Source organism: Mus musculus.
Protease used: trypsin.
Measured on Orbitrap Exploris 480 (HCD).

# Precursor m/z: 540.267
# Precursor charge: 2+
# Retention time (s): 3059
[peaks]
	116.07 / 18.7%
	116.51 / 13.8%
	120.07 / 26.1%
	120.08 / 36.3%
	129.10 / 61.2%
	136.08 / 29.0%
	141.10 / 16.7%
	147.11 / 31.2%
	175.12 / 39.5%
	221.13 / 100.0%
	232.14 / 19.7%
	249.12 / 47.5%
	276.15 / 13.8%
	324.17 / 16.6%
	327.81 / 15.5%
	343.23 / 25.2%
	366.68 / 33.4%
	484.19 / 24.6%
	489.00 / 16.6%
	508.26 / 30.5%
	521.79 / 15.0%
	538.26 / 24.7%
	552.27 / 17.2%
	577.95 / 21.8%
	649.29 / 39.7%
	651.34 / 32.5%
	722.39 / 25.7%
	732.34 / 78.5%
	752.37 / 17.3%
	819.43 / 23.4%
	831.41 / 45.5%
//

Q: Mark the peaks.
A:
175.12,y1
232.14,y2
508.26,y4
732.34,y6
366.68,y6++
831.41,y7
249.12,b2
221.13,a2
324.17,VSH internal
120.08,immonium F

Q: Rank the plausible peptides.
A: TFVSHFEGR
Reliability: firm

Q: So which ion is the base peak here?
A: The peak at m/z 221.13 is assigned to a2, which represents the first 2 residues (TF), charge 1+, minus CO.

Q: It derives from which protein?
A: N-acetylglucosamine-1-phosphodiester alpha-N-acetylglucosaminidase (Nagpa, Q8BJ48), residues 81 to 89.

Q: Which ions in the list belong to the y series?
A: y1, y2, y4, y6 and y7.